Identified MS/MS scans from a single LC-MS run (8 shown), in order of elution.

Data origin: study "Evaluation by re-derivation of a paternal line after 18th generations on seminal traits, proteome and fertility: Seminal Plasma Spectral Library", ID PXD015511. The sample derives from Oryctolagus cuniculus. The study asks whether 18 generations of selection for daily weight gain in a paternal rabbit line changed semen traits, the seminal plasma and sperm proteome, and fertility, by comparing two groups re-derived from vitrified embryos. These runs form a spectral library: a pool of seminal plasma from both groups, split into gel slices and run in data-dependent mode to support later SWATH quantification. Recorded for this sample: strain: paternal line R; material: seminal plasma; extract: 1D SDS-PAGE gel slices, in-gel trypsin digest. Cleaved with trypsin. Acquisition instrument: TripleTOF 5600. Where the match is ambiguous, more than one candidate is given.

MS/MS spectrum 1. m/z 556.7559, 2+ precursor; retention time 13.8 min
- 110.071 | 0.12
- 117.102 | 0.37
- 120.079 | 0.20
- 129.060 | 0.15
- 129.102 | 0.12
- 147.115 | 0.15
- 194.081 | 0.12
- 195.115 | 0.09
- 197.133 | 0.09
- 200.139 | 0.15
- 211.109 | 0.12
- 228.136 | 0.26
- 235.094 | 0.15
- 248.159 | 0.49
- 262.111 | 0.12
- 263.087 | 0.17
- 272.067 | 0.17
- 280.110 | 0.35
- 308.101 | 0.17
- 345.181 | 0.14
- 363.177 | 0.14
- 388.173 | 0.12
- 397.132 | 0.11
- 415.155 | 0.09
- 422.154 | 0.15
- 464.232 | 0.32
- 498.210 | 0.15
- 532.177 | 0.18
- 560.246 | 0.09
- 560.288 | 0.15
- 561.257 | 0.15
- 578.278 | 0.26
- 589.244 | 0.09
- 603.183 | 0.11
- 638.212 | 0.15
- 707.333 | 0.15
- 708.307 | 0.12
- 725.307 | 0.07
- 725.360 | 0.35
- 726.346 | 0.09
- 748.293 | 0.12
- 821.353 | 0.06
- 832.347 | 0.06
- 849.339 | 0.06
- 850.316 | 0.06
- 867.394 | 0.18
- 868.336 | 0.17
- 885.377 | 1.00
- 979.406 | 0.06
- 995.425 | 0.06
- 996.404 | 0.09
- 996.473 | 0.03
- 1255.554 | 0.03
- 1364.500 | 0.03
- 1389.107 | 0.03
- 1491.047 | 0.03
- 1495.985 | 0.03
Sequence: VQC(cam)FNTDTK
Reliability: 99%
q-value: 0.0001
Stretches of unproven order: V1-Q2, T6-D7
Matched peaks: imm(F) 120.079 | y1-H2O 129.102 | y1 147.115 | a2 200.139 | b2-NH3 211.109 | b2 228.136 | y2 248.159 | y3-H2O 345.181 | y6^2 363.177 | y4 464.232 | y8-H2O^2 498.210 | y5-NH3 561.257 | y5 578.278 | y6-H2O 707.333 | y6-NH3 708.307 | y6 725.360 | y7-NH3 868.336 | y7 885.377 | y8-H2O 995.425 | y8-NH3 996.404

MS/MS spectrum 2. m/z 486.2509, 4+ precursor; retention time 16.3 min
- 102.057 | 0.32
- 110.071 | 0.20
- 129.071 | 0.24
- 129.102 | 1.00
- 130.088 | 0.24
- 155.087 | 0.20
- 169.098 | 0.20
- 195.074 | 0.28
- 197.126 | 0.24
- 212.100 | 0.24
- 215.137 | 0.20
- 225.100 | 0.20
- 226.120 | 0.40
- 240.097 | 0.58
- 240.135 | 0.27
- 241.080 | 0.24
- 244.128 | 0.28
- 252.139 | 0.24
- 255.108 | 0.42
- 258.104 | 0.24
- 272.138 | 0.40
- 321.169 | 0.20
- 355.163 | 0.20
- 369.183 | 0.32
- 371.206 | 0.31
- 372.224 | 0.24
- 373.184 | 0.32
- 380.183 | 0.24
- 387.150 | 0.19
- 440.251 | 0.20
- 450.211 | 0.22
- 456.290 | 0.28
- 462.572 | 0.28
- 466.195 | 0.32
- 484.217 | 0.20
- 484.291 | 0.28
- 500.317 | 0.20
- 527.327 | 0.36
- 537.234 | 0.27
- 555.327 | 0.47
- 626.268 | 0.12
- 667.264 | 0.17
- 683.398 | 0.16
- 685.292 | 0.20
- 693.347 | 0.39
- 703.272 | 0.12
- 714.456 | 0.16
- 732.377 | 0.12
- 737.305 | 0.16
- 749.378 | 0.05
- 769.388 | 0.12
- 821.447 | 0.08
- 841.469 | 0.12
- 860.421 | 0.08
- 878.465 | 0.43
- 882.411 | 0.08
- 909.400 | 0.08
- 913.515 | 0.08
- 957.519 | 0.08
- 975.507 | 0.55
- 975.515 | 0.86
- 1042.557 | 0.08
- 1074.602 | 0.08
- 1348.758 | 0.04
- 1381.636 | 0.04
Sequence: EQEPAAEIVPGKDKESSK
Reliability: 90%
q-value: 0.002
Stretches of unproven order: E1-Q2, P4-A6, E7-V9, D13-K14, E15-K18
Matched peaks: a1 102.057 | y1-H2O 129.102 | y1-NH3 130.088 | b2-H2O 240.097 | int(PAA) 240.135 | b2-NH3 241.080 | b2 258.104 | int(QEP) 355.163 | int(KDK) 372.224 | b3 387.150 | y4 450.211 | b4-H2O 466.195 | b5-H2O 537.234 | b6 626.268 | y6 693.347 | b7-H2O 737.305 | y7 821.447 | y8 878.465 | y9 975.507

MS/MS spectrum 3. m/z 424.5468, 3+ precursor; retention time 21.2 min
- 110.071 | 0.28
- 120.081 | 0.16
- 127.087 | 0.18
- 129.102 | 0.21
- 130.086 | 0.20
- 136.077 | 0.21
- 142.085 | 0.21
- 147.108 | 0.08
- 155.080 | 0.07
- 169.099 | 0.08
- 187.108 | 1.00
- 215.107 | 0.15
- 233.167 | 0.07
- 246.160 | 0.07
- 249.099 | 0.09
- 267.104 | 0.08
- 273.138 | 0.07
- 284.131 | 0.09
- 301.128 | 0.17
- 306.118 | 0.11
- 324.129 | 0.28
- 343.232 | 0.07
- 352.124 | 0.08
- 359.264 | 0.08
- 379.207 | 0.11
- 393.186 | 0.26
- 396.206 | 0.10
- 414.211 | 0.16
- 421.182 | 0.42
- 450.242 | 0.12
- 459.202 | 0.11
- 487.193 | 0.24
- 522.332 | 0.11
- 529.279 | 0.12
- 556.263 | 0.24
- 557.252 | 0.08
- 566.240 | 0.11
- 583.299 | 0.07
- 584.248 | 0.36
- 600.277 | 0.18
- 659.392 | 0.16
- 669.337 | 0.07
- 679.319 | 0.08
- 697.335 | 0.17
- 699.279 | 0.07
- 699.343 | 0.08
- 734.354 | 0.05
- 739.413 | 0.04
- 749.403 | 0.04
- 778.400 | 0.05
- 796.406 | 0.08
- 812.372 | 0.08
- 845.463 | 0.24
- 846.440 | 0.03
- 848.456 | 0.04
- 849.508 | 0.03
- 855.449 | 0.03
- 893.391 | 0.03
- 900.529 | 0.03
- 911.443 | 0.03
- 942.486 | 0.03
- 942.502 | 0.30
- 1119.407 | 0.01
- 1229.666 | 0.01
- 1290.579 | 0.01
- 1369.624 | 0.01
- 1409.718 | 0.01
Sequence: DVDPGEHYIVK
Reliability: 99%
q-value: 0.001
Stretches of unproven order: D1-V2, G5-E6, I9-K11
Matched peaks: imm(H) 110.071 | y1-H2O 129.102 | y1-NH3 130.086 | imm(Y) 136.077 | a2 187.108 | b2 215.107 | y3 359.264 | y4 522.332 | y9^2 529.279 | int(PGEHY) 584.248 | y5 659.392 | int(PGEHYI) 697.335 | y7 845.463 | y8 942.502

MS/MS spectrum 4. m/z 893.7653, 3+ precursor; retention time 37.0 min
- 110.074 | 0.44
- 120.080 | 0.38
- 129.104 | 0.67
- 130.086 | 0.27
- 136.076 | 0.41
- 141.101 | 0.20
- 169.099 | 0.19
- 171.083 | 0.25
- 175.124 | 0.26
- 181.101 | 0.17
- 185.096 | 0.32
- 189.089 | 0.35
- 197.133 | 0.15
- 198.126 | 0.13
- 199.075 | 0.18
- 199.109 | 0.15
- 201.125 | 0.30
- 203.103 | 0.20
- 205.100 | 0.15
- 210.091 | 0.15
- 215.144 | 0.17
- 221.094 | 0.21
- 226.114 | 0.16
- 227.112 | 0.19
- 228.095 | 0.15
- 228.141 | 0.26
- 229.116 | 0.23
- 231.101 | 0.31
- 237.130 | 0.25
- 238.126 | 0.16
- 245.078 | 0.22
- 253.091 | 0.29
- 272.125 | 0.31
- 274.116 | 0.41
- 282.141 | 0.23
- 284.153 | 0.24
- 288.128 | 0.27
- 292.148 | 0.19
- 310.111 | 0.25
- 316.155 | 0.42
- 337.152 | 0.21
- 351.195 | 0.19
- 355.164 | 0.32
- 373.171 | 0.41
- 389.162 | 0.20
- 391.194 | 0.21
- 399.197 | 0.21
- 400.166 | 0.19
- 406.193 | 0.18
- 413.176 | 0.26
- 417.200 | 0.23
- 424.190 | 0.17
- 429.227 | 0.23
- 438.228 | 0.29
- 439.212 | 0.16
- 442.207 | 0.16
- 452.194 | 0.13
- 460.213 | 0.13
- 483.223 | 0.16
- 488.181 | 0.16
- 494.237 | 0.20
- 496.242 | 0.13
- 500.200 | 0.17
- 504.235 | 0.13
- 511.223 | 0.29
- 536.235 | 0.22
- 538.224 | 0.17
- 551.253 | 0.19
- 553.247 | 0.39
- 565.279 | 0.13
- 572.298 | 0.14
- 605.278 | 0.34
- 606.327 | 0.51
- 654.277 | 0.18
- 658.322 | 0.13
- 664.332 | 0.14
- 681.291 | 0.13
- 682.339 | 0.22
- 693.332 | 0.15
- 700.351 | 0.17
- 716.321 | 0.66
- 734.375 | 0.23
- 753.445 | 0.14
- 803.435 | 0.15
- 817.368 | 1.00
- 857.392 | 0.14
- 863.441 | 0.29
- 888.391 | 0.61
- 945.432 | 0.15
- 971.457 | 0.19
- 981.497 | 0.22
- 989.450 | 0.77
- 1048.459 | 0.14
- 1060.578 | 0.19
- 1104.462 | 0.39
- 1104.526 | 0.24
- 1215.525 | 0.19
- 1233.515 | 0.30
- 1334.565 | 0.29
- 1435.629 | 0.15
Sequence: TSTTVDLKITSPTTEDTATYFC(cam)AR
Reliability: 99%
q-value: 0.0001
Stretches of unproven order: T1-S2, T3-D6, L7-T10, S11-P12, C22-R24
Matched peaks: imm(F) 120.080 | imm(Y) 136.076 | b2 189.089 | b3-H2O 272.125 | b4-H2O 373.171 | y3-NH3 389.162 | y3 406.193 | int(TTVD) 417.200 | int(ATYF) 483.223 | y4-NH3 536.235 | y4 553.247 | b6 605.278 | b7-H2O 700.351 | y5 716.321 | y6 817.368 | y7 888.391 | y8-H2O 971.457 | y8 989.450 | b10 1060.578 | y9 1104.462 | y10-H2O 1215.525 | y10 1233.515 | y11 1334.565 | y12 1435.629

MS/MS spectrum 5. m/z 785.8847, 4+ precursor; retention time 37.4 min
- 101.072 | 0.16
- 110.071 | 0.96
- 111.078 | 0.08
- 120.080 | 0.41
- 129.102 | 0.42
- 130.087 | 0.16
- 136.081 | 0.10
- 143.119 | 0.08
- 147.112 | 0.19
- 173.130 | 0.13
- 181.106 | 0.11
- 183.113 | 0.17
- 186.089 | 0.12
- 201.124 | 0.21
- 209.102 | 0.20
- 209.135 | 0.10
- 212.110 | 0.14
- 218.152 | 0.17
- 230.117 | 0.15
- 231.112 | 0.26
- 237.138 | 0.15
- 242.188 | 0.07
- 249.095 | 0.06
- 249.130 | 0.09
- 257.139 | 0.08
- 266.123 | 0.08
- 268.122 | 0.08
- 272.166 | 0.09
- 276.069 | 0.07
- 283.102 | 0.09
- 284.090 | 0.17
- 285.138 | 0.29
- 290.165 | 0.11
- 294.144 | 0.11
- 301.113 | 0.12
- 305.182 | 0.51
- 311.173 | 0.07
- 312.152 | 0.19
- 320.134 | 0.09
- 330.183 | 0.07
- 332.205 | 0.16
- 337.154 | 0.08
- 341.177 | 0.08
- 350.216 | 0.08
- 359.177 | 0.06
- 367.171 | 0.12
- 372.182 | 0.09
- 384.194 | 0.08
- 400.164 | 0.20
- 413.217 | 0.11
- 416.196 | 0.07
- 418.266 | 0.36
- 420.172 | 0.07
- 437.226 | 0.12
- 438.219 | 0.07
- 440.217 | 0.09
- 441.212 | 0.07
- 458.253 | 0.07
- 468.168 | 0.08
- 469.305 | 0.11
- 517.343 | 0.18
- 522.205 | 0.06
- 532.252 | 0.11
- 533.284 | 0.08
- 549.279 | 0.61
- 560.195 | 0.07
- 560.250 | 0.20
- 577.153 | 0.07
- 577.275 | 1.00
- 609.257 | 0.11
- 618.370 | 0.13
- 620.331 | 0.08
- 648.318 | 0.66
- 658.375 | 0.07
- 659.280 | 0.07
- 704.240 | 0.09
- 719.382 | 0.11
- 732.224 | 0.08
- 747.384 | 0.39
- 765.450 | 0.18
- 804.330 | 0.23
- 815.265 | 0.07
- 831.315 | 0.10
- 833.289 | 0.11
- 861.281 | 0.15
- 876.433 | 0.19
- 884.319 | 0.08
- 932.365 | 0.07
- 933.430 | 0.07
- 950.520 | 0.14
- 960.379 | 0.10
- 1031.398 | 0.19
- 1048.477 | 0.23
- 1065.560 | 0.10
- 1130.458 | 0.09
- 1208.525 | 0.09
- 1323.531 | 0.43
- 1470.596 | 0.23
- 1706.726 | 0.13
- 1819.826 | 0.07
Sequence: (pyro)-QVTQHAVEGDC(cam)DFHVLKQDGQFTVLSAK
Reliability: 99%
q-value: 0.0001
Stretches of unproven order: Q1-T3, C11-D12, K17-Q18, G20-Q21
Matched peaks: imm(Q) 101.072 | imm(H) 110.071 | imm(F) 120.080 | y1-H2O 129.102 | y1-NH3 130.087 | y1 147.112 | a2 183.113 | int(GQ) 186.089 | y2-NH3 201.124 | int(HA) 209.102 | y2 218.152 | int(LK) 242.188 | int(QH) 266.123 | b3-H2O 294.144 | int(QDG) 301.113 | y3 305.182 | b3 312.152 | int(HVL) 350.216 | int(TQH) 367.171 | int(DFH) 400.164 | y4 418.266 | b4 440.217 | y5 517.343 | y10^2 533.284 | a5 549.279 | int(C(cam)DFH) 560.195 | b5-NH3 560.250 | b5 577.275 | y6 618.370 | b6 648.318 | a7 719.382 | b7 747.384 | y7 765.450 | b14^2 804.330 | b8 876.433 | b9 933.430 | y9 950.520 | b10 1048.477 | y10 1065.560 | b12 1323.531 | b13 1470.596 | b15 1706.726 | b16 1819.826

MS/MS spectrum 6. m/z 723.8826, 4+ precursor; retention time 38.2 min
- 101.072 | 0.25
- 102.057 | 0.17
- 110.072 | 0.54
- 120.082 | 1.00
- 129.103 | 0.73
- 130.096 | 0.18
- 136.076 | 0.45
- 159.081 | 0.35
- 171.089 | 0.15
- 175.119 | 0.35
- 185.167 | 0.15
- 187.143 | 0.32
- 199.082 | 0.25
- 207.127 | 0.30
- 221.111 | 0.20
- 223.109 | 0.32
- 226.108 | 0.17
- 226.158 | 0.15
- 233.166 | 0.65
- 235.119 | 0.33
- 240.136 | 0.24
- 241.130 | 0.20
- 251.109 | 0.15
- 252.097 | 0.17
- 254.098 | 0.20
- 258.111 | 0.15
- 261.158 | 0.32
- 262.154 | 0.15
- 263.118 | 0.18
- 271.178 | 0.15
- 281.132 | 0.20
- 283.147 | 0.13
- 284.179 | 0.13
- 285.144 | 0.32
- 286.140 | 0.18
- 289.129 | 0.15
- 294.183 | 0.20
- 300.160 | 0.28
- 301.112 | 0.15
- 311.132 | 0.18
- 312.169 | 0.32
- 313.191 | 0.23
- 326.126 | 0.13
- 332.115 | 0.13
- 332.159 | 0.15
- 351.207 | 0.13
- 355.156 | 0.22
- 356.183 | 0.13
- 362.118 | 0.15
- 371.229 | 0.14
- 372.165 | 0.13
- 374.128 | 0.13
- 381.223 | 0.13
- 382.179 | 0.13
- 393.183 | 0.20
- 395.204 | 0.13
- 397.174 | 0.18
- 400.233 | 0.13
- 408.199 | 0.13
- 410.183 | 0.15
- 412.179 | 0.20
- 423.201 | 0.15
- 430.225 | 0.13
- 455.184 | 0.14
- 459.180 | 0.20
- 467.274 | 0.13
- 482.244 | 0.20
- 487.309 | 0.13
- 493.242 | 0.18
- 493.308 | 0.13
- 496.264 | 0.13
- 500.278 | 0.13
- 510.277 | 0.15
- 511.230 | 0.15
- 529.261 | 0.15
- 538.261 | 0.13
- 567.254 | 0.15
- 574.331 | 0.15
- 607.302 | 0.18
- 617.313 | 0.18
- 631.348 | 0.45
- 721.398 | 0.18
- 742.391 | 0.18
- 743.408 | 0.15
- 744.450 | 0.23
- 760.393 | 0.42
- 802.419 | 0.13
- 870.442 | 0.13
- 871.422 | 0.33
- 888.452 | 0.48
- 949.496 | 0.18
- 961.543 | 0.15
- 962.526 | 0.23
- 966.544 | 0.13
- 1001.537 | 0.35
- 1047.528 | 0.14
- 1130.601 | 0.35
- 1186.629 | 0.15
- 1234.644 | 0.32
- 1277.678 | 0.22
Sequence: LFVSYPKSKPSFPHFELQEGSAQLR
Reliability: 90%
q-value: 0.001
Stretches of unproven order: L1-F2, V3-E16, S21-L24
Matched peaks: imm(Q) 101.072 | imm(H) 110.072 | imm(F) 120.082 | imm(Y) 136.076 | y1 175.119 | a2 233.166 | b2 261.158 | y2-NH3 271.178 | int(PSF) 332.159 | int(PHFE) 511.230 | y5 574.331 | y6 631.348 | y7-H2O 742.391 | y7 760.393 | y8-H2O 870.442 | y8-NH3 871.422 | y8 888.452 | y9 1001.537

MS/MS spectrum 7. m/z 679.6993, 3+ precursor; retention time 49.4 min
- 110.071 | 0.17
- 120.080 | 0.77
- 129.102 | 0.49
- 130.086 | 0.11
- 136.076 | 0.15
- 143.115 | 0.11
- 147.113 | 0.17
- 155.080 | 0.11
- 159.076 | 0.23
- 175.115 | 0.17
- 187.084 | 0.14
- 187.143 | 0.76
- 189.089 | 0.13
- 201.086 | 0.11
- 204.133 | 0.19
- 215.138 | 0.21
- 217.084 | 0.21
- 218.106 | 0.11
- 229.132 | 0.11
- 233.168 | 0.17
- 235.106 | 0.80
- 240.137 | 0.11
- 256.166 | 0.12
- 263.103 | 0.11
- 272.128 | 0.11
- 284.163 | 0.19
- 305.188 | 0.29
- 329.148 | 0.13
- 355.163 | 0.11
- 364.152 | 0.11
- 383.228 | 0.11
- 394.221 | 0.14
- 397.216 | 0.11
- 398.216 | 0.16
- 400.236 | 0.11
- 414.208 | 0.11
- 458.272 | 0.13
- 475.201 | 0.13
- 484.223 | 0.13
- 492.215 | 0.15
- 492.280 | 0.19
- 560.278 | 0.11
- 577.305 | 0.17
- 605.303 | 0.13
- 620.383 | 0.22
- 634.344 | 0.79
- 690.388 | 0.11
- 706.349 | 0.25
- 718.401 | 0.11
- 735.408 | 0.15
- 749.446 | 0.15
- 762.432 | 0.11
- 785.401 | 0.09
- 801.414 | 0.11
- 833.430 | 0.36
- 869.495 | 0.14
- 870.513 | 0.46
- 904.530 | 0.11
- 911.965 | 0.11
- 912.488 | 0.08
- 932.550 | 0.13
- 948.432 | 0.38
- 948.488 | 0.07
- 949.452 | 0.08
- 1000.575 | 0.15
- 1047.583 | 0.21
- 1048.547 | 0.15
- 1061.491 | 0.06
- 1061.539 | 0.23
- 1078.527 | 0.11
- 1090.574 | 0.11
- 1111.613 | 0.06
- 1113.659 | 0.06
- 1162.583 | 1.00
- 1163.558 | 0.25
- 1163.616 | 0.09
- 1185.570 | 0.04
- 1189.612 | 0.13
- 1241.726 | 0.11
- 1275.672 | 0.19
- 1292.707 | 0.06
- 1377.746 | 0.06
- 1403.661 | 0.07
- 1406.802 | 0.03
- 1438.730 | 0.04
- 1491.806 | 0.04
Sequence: TLYGRDLLDDLKSELTGK
Reliability: 90%
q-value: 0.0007
Stretches of unproven order: T1-L2, Y3-D6, L7-D10, S13-L15
Matched peaks: y1-H2O 129.102 | y1-NH3 130.086 | imm(Y) 136.076 | y1 147.113 | a2 187.143 | y2 204.133 | b2 215.138 | y3 305.188 | y6 634.344 | b6 706.349 | y7 762.432 | b7-H2O 801.414 | y16^2 911.965 | b10 1162.583 | b11 1275.672

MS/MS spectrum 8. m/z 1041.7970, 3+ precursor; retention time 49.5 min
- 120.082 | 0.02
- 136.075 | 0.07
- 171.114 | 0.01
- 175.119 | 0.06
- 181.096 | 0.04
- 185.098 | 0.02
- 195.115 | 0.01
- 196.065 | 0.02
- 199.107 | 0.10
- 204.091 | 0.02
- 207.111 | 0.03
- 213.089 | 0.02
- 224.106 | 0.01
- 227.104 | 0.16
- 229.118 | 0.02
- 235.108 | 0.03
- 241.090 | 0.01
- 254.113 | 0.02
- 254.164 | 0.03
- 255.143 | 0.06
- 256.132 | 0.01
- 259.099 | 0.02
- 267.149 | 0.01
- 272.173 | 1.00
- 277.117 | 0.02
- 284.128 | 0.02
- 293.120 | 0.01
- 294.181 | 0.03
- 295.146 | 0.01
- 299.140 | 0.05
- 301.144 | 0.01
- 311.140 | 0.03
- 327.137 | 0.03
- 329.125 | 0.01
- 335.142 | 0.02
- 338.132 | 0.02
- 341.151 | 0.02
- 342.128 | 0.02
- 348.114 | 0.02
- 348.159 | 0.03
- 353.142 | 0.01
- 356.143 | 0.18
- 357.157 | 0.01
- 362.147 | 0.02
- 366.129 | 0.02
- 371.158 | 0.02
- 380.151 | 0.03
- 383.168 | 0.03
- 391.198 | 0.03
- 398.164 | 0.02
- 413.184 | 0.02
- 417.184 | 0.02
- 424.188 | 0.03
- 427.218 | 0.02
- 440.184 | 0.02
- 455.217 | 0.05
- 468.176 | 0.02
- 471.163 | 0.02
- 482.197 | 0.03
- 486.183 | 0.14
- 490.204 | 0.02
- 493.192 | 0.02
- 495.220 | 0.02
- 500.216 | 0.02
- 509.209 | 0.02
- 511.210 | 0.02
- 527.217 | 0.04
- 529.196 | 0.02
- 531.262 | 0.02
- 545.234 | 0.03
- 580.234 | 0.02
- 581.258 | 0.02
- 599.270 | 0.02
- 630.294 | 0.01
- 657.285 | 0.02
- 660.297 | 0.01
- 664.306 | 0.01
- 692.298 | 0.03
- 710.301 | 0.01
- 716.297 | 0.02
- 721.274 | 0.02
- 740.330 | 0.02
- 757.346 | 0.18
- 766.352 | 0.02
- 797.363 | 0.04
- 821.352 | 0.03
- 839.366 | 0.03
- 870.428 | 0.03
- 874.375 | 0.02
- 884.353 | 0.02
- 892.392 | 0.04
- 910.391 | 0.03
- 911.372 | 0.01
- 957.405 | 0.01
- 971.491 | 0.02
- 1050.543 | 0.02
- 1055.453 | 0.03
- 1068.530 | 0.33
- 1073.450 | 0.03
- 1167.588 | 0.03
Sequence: SGPSSFFEAYYYSDPEEVPTLPEGSDPR
Reliability: 90%
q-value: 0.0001
Stretches of unproven order: S1-F7, Y11-E17, G24-D26
Matched peaks: imm(F) 120.082 | imm(Y) 136.075 | int(PT-CO) 171.114 | y1 175.119 | int(PT-H2O) 181.096 | y3-H2O^2 185.098 | int(PT) 199.107 | int(SF-CO) 207.111 | b3-H2O 224.106 | int(PE) 227.104 | int(EV) 229.118 | int(SF) 235.108 | y2-NH3 255.143 | y2 272.173 | int(FE) 277.117 | b4-H2O 311.140 | int(PEE-H2O) 338.132 | int(DPE) 342.128 | int(PEE) 356.143 | int(YSD) 366.129 | int(PEGS) 371.158 | b5-H2O 398.164 | int(FFE) 424.188 | int(EVPT) 427.218 | int(PEGSD) 486.183 | int(FFEA) 495.220 | y5 531.262 | b6-H2O 545.234 | y6 660.297 | b7-H2O 692.298 | b7 710.301 | y7-NH3 740.330 | y7 757.346 | b8-H2O 821.352 | b8 839.366 | y8 870.428 | b9-H2O 892.392 | b9 910.391 | y9 971.491 | b10-H2O 1055.453 | y10 1068.530 | b10 1073.450 | y11 1167.588